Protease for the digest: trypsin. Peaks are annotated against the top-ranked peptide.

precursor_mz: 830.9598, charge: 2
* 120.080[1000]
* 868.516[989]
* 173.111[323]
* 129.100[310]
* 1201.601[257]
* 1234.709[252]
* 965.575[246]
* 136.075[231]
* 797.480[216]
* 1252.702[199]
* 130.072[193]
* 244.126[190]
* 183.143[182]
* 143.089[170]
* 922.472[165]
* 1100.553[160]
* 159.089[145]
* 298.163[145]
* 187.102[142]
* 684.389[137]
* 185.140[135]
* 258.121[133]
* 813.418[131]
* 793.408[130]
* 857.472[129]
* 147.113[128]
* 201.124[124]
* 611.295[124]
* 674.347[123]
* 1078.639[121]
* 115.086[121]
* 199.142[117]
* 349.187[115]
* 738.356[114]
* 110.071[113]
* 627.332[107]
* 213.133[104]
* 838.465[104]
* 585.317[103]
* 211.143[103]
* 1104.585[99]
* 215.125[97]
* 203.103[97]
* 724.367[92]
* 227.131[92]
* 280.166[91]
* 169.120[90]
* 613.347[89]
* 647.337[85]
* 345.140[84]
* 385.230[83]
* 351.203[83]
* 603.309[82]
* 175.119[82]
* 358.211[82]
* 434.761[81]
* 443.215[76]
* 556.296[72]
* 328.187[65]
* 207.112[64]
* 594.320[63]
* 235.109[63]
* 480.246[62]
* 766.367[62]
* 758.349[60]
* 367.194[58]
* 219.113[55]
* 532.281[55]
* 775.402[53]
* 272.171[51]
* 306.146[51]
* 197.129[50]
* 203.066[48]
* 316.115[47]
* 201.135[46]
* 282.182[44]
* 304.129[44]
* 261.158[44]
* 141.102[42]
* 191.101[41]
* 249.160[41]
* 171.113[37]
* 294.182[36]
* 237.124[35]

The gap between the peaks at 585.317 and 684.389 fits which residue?
Observed difference: 99.072. Matching residue: valine (V). Residue mass: 99.068.

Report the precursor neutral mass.
The value is 1659.905 Da, the product of (m/z − 1.00728) and 2.

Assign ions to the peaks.
m/z 191.101: y2 +AT
m/z 793.408: y8
m/z 585.317: b5
m/z 684.389: b6 +V
m/z 797.480: b7 +L
m/z 868.516: b8 +A
m/z 434.761: b8++
m/z 965.575: b9 +P
m/z 1078.639: b10 +L
m/z 1252.702: b12 +SS
m/z 244.126: y3-H2O
m/z 775.402: y8-H2O
m/z 1234.709: b12-H2O
m/z 282.182: int. LAP
m/z 306.146: int. SFA
m/z 328.187: int. IDV
m/z 443.215: int. DIDV
m/z 603.309: int. PLSSFA
m/z 120.080: imm(F)

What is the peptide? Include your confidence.
KIDIDVLAPLSSFAAT
Posterior probability: 99%

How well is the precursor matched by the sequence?
Theoretical m/z 830.9614; mass error -2.0 ppm.

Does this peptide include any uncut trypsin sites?
1: after K1.

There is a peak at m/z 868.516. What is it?
For m/z 868.516, the assignment is b8: the first 8 residues (KIDIDVLA), charge 1+.

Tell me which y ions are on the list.
y2 and y8.